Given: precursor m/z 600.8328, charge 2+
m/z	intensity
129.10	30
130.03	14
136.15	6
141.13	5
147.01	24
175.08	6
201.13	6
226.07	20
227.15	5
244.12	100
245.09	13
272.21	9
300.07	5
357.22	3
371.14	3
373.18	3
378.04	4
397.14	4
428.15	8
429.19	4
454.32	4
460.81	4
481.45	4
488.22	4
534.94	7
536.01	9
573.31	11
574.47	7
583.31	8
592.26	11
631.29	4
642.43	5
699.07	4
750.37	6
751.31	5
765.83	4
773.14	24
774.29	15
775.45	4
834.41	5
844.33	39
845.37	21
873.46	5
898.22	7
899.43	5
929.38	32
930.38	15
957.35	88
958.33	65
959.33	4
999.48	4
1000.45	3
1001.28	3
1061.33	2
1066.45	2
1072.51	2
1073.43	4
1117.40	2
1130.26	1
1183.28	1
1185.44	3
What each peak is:
y1 +K: 147.01
y2 +P: 244.12
y3 +L: 357.22
y4 +A: 428.15
y5 2+ +D: 272.21
b2 +(+42.01)-AS: 201.13
b7: 773.14
b8 +A: 844.33
b9 +L: 957.35
y1-H2O: 129.10
y2-H2O: 226.07
b4-H2O: 371.14
a9: 929.38
b7 13C: 774.29
b8 13C: 845.37
b9 13C: 958.33
Assignment: (+42.01)-ASTSRIDALPK - firm
PTMs: acetylation on the N-terminus; Chemical formula: C51H89N15O18; Theoretical neutral mass: 1199.6510 Da; Intensity explained: 67%; Bonds covered: 6 of 10; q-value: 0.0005; Protein: Transcription initiation factor IIB (gtf2b, P29054); Residues: 2-12; Observed mass: 1199.651 Da; Stretches of unproven order: A1-S2, T3-I6

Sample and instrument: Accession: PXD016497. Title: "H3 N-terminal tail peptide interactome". The material is from Xenopus laevis. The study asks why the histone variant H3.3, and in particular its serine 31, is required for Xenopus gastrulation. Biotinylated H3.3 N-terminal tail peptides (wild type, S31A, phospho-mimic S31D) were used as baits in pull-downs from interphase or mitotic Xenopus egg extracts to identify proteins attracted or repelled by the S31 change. Sample conditions: material: egg extract; extract: biotinylated H3.3 N-terminal tail peptide pull-down, streptavidin beads. The enzyme used for digestion was trypsin. The instrument was Orbitrap Fusion, and the fragmentation method was HCD. Fragment m/z values are accurate only to about 0.5.